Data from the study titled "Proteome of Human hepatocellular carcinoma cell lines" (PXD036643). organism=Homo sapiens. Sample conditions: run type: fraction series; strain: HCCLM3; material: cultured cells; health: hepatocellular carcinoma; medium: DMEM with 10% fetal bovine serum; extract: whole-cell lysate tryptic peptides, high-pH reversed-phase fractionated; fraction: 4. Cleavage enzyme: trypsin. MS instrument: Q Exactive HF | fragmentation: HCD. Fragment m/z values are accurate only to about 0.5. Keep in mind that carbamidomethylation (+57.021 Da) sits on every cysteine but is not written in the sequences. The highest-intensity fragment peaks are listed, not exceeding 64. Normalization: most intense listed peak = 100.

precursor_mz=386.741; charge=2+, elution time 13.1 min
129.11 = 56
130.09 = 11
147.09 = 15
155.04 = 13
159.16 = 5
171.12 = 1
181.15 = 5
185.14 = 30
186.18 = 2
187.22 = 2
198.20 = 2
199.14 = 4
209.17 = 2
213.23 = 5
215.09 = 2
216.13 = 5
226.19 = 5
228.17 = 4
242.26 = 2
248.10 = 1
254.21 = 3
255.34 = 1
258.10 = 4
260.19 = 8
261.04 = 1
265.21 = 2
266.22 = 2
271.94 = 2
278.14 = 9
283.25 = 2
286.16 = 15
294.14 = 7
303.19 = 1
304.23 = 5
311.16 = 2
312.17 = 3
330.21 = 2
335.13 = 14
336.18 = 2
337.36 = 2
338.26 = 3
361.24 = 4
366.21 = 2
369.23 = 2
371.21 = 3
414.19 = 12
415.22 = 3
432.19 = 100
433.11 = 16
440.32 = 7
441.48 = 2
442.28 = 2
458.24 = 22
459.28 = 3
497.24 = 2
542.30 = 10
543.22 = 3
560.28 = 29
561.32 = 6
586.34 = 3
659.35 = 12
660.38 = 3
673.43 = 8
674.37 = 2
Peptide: IVKPGMK - 0.99
Modified residues: none | Chemical formula: C35H65N9O8S | Monoisotopic mass: 771.4677 Da | Intensity explained: 63% | Bonds covered: 6 of 6 | Measured neutral mass: 771.467 Da | Order not shown by the fragments: none
Ions assigned:
  129.11 y1-H2O
  147.09 y1
  185.14 a2
  213.23 b2
  260.19 y2-H2O
  278.14 y2
  335.13 y3
  414.19 y4-H2O
  432.19 y4
  433.11 y4 iso1
  542.30 y5-H2O
  560.28 y5
  561.32 y5 iso1
  659.35 y6
  660.38 y6 iso1